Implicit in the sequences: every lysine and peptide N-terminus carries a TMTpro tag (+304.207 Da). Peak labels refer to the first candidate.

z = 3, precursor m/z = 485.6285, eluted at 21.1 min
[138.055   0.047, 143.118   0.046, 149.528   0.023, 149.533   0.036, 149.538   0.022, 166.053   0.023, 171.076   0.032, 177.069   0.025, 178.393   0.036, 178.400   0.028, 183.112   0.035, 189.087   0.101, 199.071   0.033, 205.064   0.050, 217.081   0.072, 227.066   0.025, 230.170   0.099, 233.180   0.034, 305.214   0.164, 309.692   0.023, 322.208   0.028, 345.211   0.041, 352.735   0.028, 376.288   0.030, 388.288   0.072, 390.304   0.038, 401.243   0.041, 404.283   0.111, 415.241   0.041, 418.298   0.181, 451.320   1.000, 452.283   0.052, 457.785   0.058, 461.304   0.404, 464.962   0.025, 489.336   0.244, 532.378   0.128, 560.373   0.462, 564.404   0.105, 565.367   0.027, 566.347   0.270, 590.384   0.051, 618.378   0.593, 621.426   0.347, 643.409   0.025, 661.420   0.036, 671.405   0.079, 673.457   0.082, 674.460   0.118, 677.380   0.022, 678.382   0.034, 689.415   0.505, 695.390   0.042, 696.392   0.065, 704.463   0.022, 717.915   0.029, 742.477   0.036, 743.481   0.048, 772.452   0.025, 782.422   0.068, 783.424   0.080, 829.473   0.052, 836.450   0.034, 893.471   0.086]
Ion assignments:
intact tag	305.214
a1	376.288
b1	404.283
y1	451.320
b2	461.304
a3	532.378
b3	560.373
y2	566.347
b4	673.457
y3-H2O	677.380
y3	695.390
b5-H2O	742.477
y4	782.422
Call: VGVLSEDK
How sure: near certain
Alternatives: none in contention
Modifications: only the fixed ones | Calculated monoisotopic mass: 1453.8637 Da | Mass error: -0.0 ppm | Intensity explained: 41% | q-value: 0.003 | Neutral mass: 1453.864 Da | Order taken from the database: none

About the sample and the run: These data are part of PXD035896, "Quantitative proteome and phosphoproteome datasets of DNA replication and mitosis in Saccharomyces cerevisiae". Organism of origin: Saccharomyces cerevisiae. The study profiles proteome and phosphoproteome changes during S-phase progression and mitotic arrest in budding yeast. Triplicate cultures were synchronized in G1 with alpha factor and released into fresh medium (harvested at 30 and 40 min, early and late S-phase) or into nocodazole (harvested at 90 min, mitotic arrest). Samples were multiplexed with TMT isobaric tags. Conditions of this sample: strain: W303; material: cells; genotype: wild type; medium: YEPD (yeast extract, peptone, glucose); method: TMT isobaric labelling. The enzyme used for digestion was trypsin. Fragmentation was done with HCD.